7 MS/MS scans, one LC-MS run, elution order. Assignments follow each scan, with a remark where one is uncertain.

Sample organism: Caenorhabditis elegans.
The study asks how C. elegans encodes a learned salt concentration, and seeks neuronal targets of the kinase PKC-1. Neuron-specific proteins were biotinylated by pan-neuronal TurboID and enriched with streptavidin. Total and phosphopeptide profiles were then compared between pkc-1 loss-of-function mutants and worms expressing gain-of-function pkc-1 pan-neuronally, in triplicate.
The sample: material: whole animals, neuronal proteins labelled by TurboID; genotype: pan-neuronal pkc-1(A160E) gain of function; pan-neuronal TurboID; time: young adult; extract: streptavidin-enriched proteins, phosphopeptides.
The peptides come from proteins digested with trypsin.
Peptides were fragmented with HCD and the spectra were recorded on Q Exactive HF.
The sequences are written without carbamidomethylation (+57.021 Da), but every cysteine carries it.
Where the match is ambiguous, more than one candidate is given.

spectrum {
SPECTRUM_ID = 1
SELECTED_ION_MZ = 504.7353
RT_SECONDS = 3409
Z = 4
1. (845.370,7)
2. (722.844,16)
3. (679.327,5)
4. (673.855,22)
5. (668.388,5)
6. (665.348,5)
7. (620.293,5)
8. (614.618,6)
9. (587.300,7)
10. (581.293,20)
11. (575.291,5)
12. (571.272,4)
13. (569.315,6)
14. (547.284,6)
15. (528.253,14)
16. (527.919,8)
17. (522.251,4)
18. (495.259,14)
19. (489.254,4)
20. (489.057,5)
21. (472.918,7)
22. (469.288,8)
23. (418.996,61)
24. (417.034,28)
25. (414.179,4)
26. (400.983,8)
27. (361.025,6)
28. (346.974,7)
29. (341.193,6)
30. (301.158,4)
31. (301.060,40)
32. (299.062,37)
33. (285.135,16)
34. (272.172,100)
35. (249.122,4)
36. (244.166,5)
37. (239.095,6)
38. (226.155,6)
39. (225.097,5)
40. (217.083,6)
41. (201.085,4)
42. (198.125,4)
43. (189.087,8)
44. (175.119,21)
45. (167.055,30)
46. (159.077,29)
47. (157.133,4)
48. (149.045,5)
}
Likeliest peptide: SAEFHSSSNSSSLKKS(ph)PR
Confidence: high, 85%
Could also be: anything else - very low, 15%
Chemical formula: C80H131N26O33P
Theoretical neutral mass: 2014.9109 Da
Explained intensity: 37%
Assignments: 175.119 y1, 272.172 y2, 679.327 y12++, 722.844 y13++, 527.919 y14+++, 159.077 b2, 341.193 y3-H3PO4, 469.288 y4-H3PO4, 673.855 y13-H3PO4++, 414.179 internal-EFH, 528.253 y14+++ isotope

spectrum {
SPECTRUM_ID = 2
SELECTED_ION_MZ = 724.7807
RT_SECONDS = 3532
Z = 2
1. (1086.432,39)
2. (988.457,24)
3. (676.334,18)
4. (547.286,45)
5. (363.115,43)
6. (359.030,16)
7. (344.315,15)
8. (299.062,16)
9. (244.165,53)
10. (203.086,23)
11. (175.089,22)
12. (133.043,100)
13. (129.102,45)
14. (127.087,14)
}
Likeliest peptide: AMCPTSSS(ph)PSTSR
Confidence: low, 45%
Could also be: AMCPTS(ph)SSPSTSR - very low, 20%; AMCPTSS(ph)SPSTSR - very low, 15%; AMCPT(ph)SSSPSTSR - very low, 5%
The site of the modification is ambiguous.
Assignments, taking the likeliest candidate: 547.286 y5, 1086.432 y10, 203.086 b2, 363.115 b3, 988.457 y10-H3PO4, 175.089 a2, 133.043 immonium C(cam)

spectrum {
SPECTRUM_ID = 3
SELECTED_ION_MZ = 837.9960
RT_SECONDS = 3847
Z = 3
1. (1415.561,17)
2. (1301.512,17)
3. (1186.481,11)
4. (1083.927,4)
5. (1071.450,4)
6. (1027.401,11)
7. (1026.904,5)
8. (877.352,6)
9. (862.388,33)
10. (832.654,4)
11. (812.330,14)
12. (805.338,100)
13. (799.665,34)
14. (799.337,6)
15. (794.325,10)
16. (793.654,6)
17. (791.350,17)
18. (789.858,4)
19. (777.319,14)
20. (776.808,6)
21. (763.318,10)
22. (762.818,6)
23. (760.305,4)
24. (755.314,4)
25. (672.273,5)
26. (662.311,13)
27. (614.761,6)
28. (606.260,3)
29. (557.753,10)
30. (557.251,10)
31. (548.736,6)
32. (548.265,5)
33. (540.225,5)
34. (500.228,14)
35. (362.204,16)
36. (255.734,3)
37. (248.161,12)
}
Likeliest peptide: SES(ph)EERELEDDNHAENGENTK
Confidence: low, 50%
Could also be: S(ph)ESEERELEDDNHAENGENTK - low, 45%
The site of the modification is ambiguous.
Assignments, taking the likeliest candidate: 248.161 y2, 362.204 y3, 548.265 y5, 662.311 y6, 791.350 y7, 862.388 y8, 500.228 y9++, 557.251 y10++, 614.761 y11++, 672.273 y12++, 548.736 y10-NH3++, 1071.450 b9-H3PO4, 1186.481 b10-H3PO4, 1301.512 b11-H3PO4, 1415.561 b12-H3PO4, 776.808 b13-H3PO4++, 812.330 b14-H3PO4++, 1026.904 b18-H3PO4++, 1083.927 b19-H3PO4++, 805.338 parent-H3PO4+++, 557.753 y10++ isotope, 1027.401 b18-H3PO4++ isotope

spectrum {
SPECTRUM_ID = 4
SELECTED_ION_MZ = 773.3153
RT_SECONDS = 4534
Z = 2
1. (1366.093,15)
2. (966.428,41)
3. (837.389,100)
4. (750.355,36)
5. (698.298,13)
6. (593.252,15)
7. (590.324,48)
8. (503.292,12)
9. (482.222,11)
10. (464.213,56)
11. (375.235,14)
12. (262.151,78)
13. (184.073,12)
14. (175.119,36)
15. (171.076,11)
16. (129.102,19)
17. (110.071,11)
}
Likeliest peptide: (pyro)-QSIS(ph)TESCSQISR
Confidence: moderate, 80%
Could also be: (pyro)-QS(ph)ISTESCSQISR - very low, 10%; (pyro)-QSIST(ph)ESCSQISR - very low, 5%
The site of the modification is ambiguous.
Assignments, taking the likeliest candidate: 175.119 y1, 262.151 y2, 375.235 y3, 503.292 y4, 590.324 y5, 750.355 y6, 837.389 y7, 966.428 y8, 482.222 b5-H3PO4, 698.298 b7-H3PO4, 171.076 a2

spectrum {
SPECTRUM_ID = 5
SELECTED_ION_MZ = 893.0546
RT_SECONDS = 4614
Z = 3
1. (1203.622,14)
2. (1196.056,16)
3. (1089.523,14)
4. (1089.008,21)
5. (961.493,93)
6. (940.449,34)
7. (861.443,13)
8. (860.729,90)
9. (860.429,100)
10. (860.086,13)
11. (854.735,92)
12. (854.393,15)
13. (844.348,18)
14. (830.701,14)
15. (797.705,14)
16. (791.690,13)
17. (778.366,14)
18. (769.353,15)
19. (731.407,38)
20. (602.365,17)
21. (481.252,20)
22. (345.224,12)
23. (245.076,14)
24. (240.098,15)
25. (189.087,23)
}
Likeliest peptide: STSQNS(ph)NTDKTDDELTEEEKAVR
Confidence: very low, 30%
Could also be: STS(ph)QNSNTDKTDDELTEEEKAVR - very low, 25%; STSQNSNTDKT(ph)DDELTEEEKAVR - very low, 15%; STSQNSNT(ph)DKTDDELTEEEKAVR - very low, 15%
The site of the modification is ambiguous.
Assignments, taking the likeliest candidate: 345.224 y3, 602.365 y5, 731.407 y6, 961.493 y8, 481.252 y8++, 1203.622 y10, 189.087 b2, 1196.056 y21-H3PO4++

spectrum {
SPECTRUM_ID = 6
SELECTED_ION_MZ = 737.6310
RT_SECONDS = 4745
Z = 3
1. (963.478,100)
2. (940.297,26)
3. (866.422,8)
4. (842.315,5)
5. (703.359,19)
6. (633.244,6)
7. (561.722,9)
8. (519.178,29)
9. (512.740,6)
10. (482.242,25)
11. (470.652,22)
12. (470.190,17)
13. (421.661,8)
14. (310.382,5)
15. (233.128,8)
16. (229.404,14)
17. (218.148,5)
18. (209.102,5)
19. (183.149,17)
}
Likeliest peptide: AHS(ph)HDQDS(ph)PLPYNEEIAK
Confidence: high, 90%
Chemical formula: C88H133N25O38P2
Theoretical neutral mass: 2209.8719 Da
Explained intensity: 72%
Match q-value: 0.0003
Assignments: 218.148 y2, 703.359 y6, 866.422 y7, 963.478 y8, 482.242 y8++, 209.102 b2, 940.297 b8-H3PO4, 470.652 b8-H3PO4++, 519.178 b9-H3PO4++

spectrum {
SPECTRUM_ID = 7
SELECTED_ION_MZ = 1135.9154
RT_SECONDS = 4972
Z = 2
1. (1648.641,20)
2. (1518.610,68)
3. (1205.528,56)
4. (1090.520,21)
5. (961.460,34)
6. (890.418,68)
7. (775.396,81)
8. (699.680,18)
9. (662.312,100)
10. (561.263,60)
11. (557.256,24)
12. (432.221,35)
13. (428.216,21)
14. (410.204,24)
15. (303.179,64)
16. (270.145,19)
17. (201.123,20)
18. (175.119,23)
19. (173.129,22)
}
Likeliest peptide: SLS(ph)SAEDS(ph)EDEADLTEEQR
Confidence: moderate, 70%
Could also be: SLSS(ph)AEDS(ph)EDEADLTEEQR - very low, 30%
The site of the modification is ambiguous.
Assignments, taking the likeliest candidate: 175.119 y1, 303.179 y2, 432.221 y3, 561.263 y4, 662.312 y5, 775.396 y6, 890.418 y7, 961.460 y8, 1205.528 y10, 201.123 b2, 1518.610 y13-H3PO4, 270.145 b3-H3PO4, 428.216 b5-H3PO4, 557.256 b6-H3PO4, 173.129 a2